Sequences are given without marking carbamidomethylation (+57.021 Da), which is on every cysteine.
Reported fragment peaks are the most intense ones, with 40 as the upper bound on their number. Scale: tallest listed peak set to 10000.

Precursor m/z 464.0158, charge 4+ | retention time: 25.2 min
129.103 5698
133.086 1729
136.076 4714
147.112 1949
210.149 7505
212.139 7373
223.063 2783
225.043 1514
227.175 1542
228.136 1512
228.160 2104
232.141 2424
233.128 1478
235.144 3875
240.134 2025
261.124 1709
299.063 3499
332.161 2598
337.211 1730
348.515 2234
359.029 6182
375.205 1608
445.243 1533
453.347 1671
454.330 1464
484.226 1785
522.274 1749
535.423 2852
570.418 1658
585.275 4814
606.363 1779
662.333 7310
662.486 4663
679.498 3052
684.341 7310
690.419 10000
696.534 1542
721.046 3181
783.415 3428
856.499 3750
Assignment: VQLGKKGVPYVVTHDGR 90%
PTMs: none; Theoretical neutral mass: 1852.0319 Da; Precursor mass error: +1.2 ppm; Intensity explained: 23%; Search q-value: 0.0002; Precursor neutral mass: 1852.034 Da
Fragment matches: 136.076 = imm Y, 228.136 = b2, 232.141 = y2, 348.515 = y9+++, 484.226 = y4, 522.274 = y9++, 585.275 = y5, 684.341 = y6, 783.415 = y7

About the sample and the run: Taxonomy: Candida albicans. Sample conditions: strain: T0; genotype: wild type; material: cells; medium: YPD; time: exponential phase (OD 1.0-1.5). Digestion was done with trypsin. The mass spectrometer used for acquisition was Q Exactive.